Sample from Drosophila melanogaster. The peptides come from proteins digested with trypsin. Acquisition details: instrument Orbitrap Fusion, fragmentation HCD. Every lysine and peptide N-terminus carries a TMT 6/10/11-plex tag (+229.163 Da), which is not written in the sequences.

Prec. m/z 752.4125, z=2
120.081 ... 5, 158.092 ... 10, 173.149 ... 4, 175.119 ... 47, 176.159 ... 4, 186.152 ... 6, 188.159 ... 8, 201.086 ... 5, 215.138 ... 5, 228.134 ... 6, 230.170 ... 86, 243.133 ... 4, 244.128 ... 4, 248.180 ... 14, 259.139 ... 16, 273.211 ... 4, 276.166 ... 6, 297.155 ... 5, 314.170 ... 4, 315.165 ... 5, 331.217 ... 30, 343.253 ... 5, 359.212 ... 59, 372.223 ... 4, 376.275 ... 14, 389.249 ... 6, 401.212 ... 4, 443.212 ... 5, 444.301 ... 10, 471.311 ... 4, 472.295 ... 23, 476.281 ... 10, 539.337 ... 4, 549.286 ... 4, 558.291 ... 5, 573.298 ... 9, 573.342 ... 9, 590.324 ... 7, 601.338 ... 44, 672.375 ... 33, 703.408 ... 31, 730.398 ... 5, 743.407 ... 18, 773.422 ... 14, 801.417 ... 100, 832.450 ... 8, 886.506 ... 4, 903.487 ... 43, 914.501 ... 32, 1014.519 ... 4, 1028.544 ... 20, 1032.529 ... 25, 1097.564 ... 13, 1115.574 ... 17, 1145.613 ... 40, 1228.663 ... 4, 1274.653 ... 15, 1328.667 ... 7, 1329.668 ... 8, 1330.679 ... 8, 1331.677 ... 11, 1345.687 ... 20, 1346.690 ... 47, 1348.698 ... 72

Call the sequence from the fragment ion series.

For precursor m/z 752.4125 and charge 2+: neutral mass 1502.810 Da.

For the y series, read from the C-terminus and start from water plus a proton (19.018):
y1 175.119: +156.101 = R
y2 276.166: +101.047 = T
y3 389.249: +113.083 = L/I
y4 476.281: +87.032 = S
y5 590.324: +114.043 = N
y6 703.408: +113.084 = L/I
y7 832.450: +129.042 = E
y8 903.487: +71.037 = A
y9 1032.529: +129.042 = E
y10 1145.613: +113.084 = L/I
Last y ion to whole peptide (MH+): 358.20 = E with the terminal +229.16

b ladder from the N-terminus, baseline proton = 1.007:
b1 359.212: +358.205 = E with the terminal +229.16
b2 472.295: +113.083 = L/I
b3 601.338: +129.043 = E
b4 672.375: +71.037 = A
b5 801.417: +129.042 = E
b6 914.501: +113.084 = L/I
b7 1028.544: +114.043 = N
b8 1115.574: +87.030 = S
b9 1228.663: +113.089 = L/I
Last b ion to whole peptide (MH+, less water): 257.14 = a gap that may be R + T (this step gives no order)

It matches ELEAEINSLTR, which is 1502.814 Da by calculation. The mass differences alone cannot distinguish L from I.

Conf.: 99%
Annotated peaks: 158.092 y1-NH3 | 175.119 y1 | 201.086 int(EA) | 215.138 int(LT) | 228.134 int(IN) | 230.170 tag ion | 243.133 int(LE) | 259.139 y2-NH3 | 276.166 y2 | 297.155 int(INS-H2O) | 314.170 int(LEA) | 315.165 int(INS) | 331.217 a1 | 359.212 b1 | 372.223 y3-NH3 | 389.249 y3 | 443.212 int(LEAE) | 444.301 a2 | 472.295 b2 | 476.281 y4 | 573.298 y5-NH3 | 573.342 a3 | 590.324 y5 | 601.338 b3 | 672.375 b4 | 703.408 y6 | 743.407 precursor-H2O²⁺ | 773.422 a5 | 801.417 b5 | 832.450 y7 | 886.506 a6 | 903.487 y8 | 914.501 b6 | 1014.519 y9-H2O | 1028.544 b7 | 1032.529 y9 | 1097.564 b8-H2O | 1115.574 b8 | 1145.613 y10 | 1228.663 b9